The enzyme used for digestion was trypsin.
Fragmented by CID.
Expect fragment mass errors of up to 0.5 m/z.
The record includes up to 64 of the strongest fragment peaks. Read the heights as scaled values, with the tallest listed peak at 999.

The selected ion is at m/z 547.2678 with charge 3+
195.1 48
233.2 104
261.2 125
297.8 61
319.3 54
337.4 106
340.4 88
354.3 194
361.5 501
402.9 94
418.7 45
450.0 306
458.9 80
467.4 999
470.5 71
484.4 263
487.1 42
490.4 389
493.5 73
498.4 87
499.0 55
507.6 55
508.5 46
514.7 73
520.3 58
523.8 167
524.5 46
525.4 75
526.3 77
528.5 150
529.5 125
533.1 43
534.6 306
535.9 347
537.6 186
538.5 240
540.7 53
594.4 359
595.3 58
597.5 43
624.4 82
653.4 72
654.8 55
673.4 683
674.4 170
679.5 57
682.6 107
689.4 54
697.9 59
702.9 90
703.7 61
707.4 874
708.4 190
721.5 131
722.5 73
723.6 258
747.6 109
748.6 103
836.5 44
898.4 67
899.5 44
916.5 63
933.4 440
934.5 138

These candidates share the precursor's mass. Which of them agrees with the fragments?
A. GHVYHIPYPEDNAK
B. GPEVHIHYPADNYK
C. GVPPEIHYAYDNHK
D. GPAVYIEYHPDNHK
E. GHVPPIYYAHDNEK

Answer A: GHVYHIPYPEDNAK. Matched fragment ions of the b and y series: 19 for A, 6 for B, 2 for C, 3 for D and 6 for E.

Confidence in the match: secure, 99%
Peak annotations: 195.1 b2; 297.8 b5 2+; 337.4 y6 2+; 354.3 b6 2+; 402.9 b7 2+; 418.7 y7 2+; 450.0 y11 3+; 467.4 y8 2+; 484.4 b8 2+; 523.8 y9 2+ or b9-H2O 2+; 528.5 y13 3+; 533.1 b9 2+; 594.4 b5; 595.3 b5 M+1; 597.5 b10 2+; 654.8 b11 2+; 673.4 y6; 674.4 y6 M+1; 689.4 b6-H2O; 702.9 b12-H2O 2+; 707.4 b6; 708.4 b6 M+1; 723.6 y12 2+; 747.6 b13 2+; 836.5 y7; 933.4 y8; 934.5 y8 M+1